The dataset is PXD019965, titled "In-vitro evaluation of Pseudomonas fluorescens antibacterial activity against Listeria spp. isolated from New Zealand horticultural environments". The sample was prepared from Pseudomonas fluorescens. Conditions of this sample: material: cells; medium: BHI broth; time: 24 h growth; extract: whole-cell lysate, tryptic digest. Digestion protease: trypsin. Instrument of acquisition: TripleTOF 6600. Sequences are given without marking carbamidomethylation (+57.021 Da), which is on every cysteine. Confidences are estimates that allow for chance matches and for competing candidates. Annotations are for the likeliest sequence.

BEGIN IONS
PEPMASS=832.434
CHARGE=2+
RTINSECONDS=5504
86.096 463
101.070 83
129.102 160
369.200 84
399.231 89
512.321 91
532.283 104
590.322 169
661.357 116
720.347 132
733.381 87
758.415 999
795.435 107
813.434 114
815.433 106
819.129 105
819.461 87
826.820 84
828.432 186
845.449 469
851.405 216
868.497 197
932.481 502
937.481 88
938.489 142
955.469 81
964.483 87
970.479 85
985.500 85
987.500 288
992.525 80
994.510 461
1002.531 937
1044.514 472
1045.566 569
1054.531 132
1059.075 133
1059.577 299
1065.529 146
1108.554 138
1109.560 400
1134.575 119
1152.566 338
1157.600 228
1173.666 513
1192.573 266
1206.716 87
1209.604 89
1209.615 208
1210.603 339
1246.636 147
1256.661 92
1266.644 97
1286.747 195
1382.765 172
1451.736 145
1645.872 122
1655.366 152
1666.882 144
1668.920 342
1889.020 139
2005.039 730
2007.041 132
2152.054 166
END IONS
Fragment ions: 532.283 y4; 851.405 y7 +GFD; 964.483 y8 +L; 1065.529 y9 +T; 1152.566 y10 +S; 1451.736 y13 +DAL; 399.231 b4; 1134.575 y10-H2O; 86.096 immonium L/I
Proposed peptides:
#1 VIDALSTLGFDYPPR | 0.90
Molecular formula: C77H118N18O23 | Share of listed intensity explained: 12% | Cleavages seen: 7 of 14 | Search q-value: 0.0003